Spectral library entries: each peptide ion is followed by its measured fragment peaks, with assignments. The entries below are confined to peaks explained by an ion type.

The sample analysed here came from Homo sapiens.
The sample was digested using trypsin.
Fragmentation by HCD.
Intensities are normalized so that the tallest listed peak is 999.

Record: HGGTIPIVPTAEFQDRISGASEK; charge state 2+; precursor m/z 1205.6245
110.072	169	immonium H
183.150	15	int(IP-28)
195.088	187	b2
211.145	48	int(IP)
234.099	38	b3-18
252.109	57	b3
310.214	40	int(PIV)
335.147	225	b4-18
353.157	291	b4
438.246	252	a5
448.231	527	b5-18
466.241	999	b5
563.292	17	b6
578.279	37	y6
648.381	53	a7
658.370	32	b7-18
676.378	172	b7
747.451	94	a8
757.437	90	b8-18
775.447	485	b8
818.398	60	y15^2
847.466	161	y8
973.011	132	y18^2
1108.583	108	y21^2
1109.083	160	y21^2 isotope
1132.571	40	b22^2
1133.068	97	b22^2 isotope
1137.091	66	y22^2
1137.597	135	y22^2 isotope
1196.625	236	precursor-18^2
1197.120	470	precursor-17^2
1237.605	65	y11
1563.795	48	b15
1617.776	26	y15-18
1618.759	30	y15-17
1635.802	457	y15
1734.874	100	y16
1927.981	31	y18-17
1945.020	472	y18
Confidence: 0.99